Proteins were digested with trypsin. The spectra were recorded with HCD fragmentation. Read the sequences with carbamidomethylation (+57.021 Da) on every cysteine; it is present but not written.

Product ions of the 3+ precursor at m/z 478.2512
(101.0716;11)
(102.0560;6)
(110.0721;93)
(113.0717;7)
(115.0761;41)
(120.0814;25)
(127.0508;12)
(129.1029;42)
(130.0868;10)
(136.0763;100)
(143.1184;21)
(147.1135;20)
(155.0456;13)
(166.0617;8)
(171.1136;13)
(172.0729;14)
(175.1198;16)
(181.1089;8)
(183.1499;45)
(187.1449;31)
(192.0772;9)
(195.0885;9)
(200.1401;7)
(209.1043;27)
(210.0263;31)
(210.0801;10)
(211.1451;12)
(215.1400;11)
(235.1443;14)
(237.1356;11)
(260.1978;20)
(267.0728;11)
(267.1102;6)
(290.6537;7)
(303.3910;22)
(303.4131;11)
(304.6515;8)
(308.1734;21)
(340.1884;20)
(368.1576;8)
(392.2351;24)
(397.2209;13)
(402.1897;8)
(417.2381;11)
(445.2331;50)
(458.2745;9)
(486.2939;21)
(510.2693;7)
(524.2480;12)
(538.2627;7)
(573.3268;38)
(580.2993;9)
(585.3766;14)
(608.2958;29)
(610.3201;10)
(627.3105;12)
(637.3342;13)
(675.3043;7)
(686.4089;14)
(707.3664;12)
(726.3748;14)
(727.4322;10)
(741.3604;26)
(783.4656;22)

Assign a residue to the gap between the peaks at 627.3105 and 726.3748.
That is a gap of 99.0643, so it matches valine (V) (residue mass 99.0684).

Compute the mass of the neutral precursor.
Neutral mass: 1431.732 Da; formula: (m/z − 1.00728) × 3.

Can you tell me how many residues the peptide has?
Length: 13 residues.

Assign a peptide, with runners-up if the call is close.
AHVHYVVTEHGIA
Probability: 0.99

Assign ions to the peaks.
397.22 is y_4; 627.31 is y_6 +TE; 726.37 is y_7 +V; 209.10 is b_2 +AH; 308.17 is b_3 +V; 445.23 is b_4 +H; 608.30 is b_5 +Y; 304.65 is b_5++; 707.37 is b_6 +V; 181.11 is a_2; 417.24 is a_4; 580.30 is a_5; 368.16 is internal TEH; 102.06 is immonium E; 110.07 is immonium H; 136.08 is immonium Y

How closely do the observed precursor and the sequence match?
Against the calculated m/z of 478.2492, the error is +4.1 ppm.

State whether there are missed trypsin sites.
No, none.